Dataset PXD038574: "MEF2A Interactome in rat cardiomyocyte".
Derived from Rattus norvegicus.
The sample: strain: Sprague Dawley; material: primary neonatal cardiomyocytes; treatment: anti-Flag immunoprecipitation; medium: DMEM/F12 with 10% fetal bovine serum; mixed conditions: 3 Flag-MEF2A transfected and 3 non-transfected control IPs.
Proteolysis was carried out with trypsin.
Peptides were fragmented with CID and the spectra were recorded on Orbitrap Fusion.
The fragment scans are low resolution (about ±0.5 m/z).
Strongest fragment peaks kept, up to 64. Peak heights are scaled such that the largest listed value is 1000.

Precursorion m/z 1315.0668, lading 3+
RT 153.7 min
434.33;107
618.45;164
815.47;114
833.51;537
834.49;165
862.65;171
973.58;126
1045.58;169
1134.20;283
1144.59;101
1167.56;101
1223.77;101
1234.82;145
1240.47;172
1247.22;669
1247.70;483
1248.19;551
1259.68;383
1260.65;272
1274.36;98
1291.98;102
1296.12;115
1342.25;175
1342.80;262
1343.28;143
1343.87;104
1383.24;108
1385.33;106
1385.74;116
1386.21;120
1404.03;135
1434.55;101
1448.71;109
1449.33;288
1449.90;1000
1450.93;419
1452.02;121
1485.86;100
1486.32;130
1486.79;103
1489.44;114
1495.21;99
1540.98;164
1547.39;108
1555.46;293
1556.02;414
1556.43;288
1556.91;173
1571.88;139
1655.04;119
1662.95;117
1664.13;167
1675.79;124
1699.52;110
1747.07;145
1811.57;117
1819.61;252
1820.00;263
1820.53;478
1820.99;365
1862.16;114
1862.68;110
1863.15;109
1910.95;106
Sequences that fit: {"[+304.2054]-ELASQPDVDGFLVGGASLK[+304.2054]PEFVDIINAK[+304.2054] with an M+1 precursor": "probable, 90%"}
Elemental formula: C158[13C]21H289N42[15N]3O53; Monoisotopic mass: 3941.1918 Da; Measured neutral mass: 3942.179 Da (M+1 peak)
Ion assignments: 434.33 (b(1)), 618.45 (b(3)), 815.47 (b(5)-H2O), 833.51 (b(5)), 834.49 (b(5) isotope), 862.65 (y(5)), 1045.58 (b(7)), 1134.20 (y(16)^2+), 1144.59 (b(8)), 1223.77 (y(8)), 1240.47 (y(18)^2+), 1247.22 (b(19)^2+), 1259.68 (b(9)), 1260.65 (b(9) isotope), 1296.12 (b(20)^2+), 1342.25 (y(20)^2+), 1449.33 (y(22)^2+), 1449.90 (y(10)), 1450.93 (y(10) isotope), 1540.98 (b(24)^2+), 1555.46 (y(24)^2+), 1662.95 (y(26)^2+), 1675.79 (b(13))